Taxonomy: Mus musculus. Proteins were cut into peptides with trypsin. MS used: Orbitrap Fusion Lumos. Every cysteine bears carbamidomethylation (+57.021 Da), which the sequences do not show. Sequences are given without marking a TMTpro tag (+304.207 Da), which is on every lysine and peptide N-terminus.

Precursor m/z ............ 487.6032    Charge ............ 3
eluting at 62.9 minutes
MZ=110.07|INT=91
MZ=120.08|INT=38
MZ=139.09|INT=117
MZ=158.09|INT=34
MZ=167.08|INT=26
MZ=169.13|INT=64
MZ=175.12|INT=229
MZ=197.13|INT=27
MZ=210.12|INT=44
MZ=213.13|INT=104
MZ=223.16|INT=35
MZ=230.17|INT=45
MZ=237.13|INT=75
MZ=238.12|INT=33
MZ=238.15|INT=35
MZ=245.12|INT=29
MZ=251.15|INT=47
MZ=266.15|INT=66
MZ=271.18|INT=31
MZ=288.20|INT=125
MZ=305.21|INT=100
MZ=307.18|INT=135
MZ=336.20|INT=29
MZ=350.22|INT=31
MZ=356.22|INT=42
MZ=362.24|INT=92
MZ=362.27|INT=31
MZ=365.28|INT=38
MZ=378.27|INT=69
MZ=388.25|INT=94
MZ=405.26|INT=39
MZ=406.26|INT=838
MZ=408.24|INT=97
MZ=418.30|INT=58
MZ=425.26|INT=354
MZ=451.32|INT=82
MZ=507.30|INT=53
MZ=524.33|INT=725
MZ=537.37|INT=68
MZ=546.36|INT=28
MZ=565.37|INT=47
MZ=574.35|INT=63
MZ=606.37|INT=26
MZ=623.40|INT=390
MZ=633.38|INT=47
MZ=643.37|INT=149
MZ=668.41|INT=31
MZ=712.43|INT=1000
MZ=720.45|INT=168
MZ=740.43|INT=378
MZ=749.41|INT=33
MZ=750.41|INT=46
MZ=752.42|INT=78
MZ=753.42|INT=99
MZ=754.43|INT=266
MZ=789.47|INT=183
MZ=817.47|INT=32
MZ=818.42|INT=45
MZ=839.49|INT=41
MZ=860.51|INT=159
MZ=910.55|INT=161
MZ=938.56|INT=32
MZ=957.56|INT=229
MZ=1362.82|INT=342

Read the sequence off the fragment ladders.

The precursor ion (m/z 487.6032, charge 3+) has a neutral mass of 1459.788 Da.

y ions, from the C-terminus, starting at water plus a proton (19.018):
y1 175.12: +156.10 = R
y2 288.20: +113.08 = L/I
y3 425.26: +137.06 = H
y4 524.33: +99.07 = V
y5 623.40: +99.07 = V
y6 720.45: +97.05 = P
From the final y ion to the full peptide (MH+): 740.35 = unidentified residues

b series, read from the N-terminus, beginning at a proton (1.007):
b1 406.26: +405.25 = T with the terminal +304.21
b3 574.35: +168.09 = possibly A + P

Between the cleavages of b 574.35 and y 720.45, by the precursor mass: 167.00 = S(+79.97)

From these steps alone: T<gap 168.09>S(+79.97)PVVHLR. I and L are not distinguished.

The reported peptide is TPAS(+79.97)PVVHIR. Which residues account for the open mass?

Gap 168.09 -> PA (168.090)
Peptide mass: 1459.787 Da (calculated).

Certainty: very strong
Annotated peaks:
  175.12 y1
  288.20 y2
  425.26 y3
  213.13 y3²⁺
  524.33 y4
  623.40 y5
  720.45 y6
  406.26 b1
  574.35 b3
  158.09 y1-NH3
  271.18 y2-NH3
  408.24 y3-NH3
  507.30 y4-NH3
  606.37 y5-NH3
  789.47 y7-H3PO4
  860.51 y8-H3PO4
  957.56 y9-H3PO4
  643.37 b4-H3PO4
  740.43 b5-H3PO4
  839.49 b6-H3PO4
  938.56 b7-H3PO4
  378.27 a1
  546.36 a3
  169.13 internal-PV-CO
  197.13 internal-PV
  223.16 internal-HI-CO
  237.13 internal-VH
  251.15 internal-HI
  336.20 internal-VVH
  350.22 internal-VHI
  110.07 imm. H
  305.21 cleaved tag